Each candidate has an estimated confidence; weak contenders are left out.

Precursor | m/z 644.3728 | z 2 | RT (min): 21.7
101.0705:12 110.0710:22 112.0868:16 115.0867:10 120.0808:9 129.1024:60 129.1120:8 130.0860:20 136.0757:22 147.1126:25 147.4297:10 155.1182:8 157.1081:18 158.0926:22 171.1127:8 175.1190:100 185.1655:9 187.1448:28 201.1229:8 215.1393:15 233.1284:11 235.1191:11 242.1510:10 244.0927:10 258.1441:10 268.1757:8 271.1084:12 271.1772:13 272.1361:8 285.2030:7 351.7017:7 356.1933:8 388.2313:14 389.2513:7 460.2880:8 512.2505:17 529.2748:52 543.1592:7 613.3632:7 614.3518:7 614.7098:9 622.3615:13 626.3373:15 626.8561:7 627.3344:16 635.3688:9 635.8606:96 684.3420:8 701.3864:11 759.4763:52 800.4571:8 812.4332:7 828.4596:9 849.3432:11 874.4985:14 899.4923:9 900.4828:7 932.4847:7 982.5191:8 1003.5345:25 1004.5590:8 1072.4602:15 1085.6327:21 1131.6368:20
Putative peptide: RKEDTVVATLR
Probability correct: 99%
Modified residues: none | Elemental formula: C54H98N18O18 | Calculated mass: 1286.7306 Da | Matched intensity: 56% | Bonds covered: 7 of 10 | Precursor neutral mass: 1286.731 Da | Order not shown by the fragments: T5-V7, T9-L10
Annotation: y1 +R (175.1190), y3 +TL (389.2513), y4 +A (460.2880), y7 +TVV (759.4763), y8 +D (874.4985), y9 +E (1003.5345), y10 +K (1131.6368), b2 +RK (285.2030), b4 +ED (529.2748), b7 +TVV (828.4596), b8 +A (899.4923), y1-H2O (157.1081), y1-NH3 (158.0926), y2-NH3 (271.1772), b2-NH3 (268.1757), b4-NH3 (512.2505), b6-H2O++ (356.1933), a1 (129.1120), a7 (800.4571), parent-H2O++ (635.3688), parent-NH3++ (635.8606), internal VA (171.1127), internal TL-CO (187.1448), internal TV (201.1229), internal TL (215.1393), internal KE (258.1441), R-NH3 immonium (112.0868)

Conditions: The sample: run type: standard. Fragment ions were generated by HCD. Origin: chemical peptide synthesis.